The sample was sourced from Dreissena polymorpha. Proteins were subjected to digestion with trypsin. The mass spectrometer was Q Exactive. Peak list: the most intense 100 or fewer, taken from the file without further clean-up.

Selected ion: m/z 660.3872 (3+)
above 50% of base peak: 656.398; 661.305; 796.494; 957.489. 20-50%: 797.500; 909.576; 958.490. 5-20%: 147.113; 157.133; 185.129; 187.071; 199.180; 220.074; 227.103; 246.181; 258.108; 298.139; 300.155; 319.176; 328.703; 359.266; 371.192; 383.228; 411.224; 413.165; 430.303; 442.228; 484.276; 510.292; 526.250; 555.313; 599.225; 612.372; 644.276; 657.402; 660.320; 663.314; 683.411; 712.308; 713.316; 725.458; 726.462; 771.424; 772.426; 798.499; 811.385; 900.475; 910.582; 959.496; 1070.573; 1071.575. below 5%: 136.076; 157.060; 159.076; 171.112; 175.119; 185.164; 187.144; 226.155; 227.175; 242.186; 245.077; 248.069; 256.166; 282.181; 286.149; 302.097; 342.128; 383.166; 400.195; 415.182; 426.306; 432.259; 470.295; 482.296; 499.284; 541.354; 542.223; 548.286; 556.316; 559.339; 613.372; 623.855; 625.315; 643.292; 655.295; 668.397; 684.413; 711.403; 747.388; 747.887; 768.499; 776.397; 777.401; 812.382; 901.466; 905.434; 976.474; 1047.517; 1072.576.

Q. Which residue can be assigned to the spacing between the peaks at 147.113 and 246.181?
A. The difference is 99.068, which corresponds to valine (V), residue mass 99.068.

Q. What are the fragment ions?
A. 147.113 = y1 +K, 246.181 = y2 +V, 359.266 = y3 +L, 430.303 = y4 +A, 559.339 = y5 +E, 656.398 = y6 +P, 328.703 = y6++, 771.424 = y7 +D, 900.475 = y8 +E, 957.489 = y9 +G, 1070.573 = y10 +L, 242.186 = b2 +LK, 470.295 = b4 +ID, 612.372 = b6 +AA, 725.458 = b7 +L, 796.494 = b8 +A, 909.576 = b9 +I, 442.228 = y8-NH3++, 711.403 = y14-NH3++, 768.499 = a8, 157.133 = int(AL-CO), 159.076 = int(DA-CO), 171.112 = int(LG), 185.129 = int(AL), 187.071 = int(DA), 199.180 = int(IL-CO), 227.103 = int(PE), 227.175 = int(IL), 245.077 = int(ED), 256.166 = int(AAL), 258.108 = int(DAA), 298.139 = int(PEA), 300.155 = int(IDA), 302.097 = int(GED), 342.128 = int(EDP), 371.192 = int(IDAA), 411.224 = int(PEAL), 413.165 = int(DPEA), 415.182 = int(LGED), 510.292 = int(PEALV), 613.372 = b6 13C, 657.402 = y6 13C, 726.462 = b7 13C, 772.426 = y7 13C, 797.500 = b8 13C, 798.499 = b8 13C2, 910.582 = b9 13C, 958.490 = y9 13C, 959.496 = y9 13C2, 1071.575 = y10 13C, 1072.576 = y10 13C2

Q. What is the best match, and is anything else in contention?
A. LKIDAALAILGEDPEALVK
Conf.: near certain, 99%

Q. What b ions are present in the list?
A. b2, b4, b6, b7, b8 and b9.

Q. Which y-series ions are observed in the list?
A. y1, y2, y3, y4, y5, y6, y7, y8, y9 and y10.